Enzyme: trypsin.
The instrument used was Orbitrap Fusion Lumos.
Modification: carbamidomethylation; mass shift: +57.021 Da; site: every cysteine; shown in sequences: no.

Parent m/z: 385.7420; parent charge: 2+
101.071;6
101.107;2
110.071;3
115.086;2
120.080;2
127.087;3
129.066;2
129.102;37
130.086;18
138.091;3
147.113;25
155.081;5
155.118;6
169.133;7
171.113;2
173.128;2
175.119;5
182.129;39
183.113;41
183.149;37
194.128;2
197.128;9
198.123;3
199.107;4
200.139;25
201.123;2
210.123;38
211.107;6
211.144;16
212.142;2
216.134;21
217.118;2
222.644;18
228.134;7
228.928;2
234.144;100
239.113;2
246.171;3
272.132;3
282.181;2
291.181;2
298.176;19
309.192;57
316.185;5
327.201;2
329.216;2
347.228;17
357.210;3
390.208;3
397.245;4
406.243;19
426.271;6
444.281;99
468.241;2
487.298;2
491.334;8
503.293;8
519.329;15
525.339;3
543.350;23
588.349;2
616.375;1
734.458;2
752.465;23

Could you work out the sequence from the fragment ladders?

For the precursor at m/z 385.7420 in charge state 2+, the neutral mass is 769.469 Da.

y ladder, starting at 19.018 for water plus a proton, read from the C-terminus:
y1 147.113: +128.095 = K
y2 234.144: +87.031 = S
y3 347.228: +113.084 = L/I
y4 444.281: +97.053 = P
y5 543.350: +99.069 = V
Gap between the last y ion and the whole peptide (MH+): 227.13 = a gap, perhaps A + R, or L/I + N, or Q + V

From the N-terminus, the b series, with one proton (1.007) as its origin:
b2 228.134: +227.127 = a gap, perhaps A + R, or L/I + N, or Q + V
b3 327.201: +99.067 = V

From these steps alone: {227.127}VPLSK. Each L may be isoleucine.

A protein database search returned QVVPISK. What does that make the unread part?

The gap of 227.127 is QV, calculated 227.127.
The peptide's calculated mass is 769.470 Da.

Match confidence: high
Peak annotations:
m/z 147.113: y_1
m/z 234.144: y_2
m/z 347.228: y_3
m/z 444.281: y_4
m/z 222.644: y_4^2
m/z 543.350: y_5
m/z 228.134: b_2
m/z 327.201: b_3
m/z 129.102: y_1-18
m/z 130.086: y_1-17
m/z 216.134: y_2-18
m/z 217.118: y_2-17
m/z 329.216: y_3-18
m/z 426.271: y_4-18
m/z 525.339: y_5-18
m/z 210.123: b_2-18
m/z 211.107: b_2-17
m/z 309.192: b_3-18
m/z 406.243: b_4-18
m/z 519.329: b_5-18
m/z 101.071: a_1
m/z 200.139: a_2
m/z 169.133: internal VP-28
m/z 173.128: internal IS-28
m/z 183.113: internal IS-18
m/z 183.149: internal PI-28
m/z 197.128: internal VP
m/z 201.123: internal IS
m/z 211.144: internal PI
m/z 298.176: internal PIS
m/z 397.245: internal VPIS
m/z 101.107: K immonium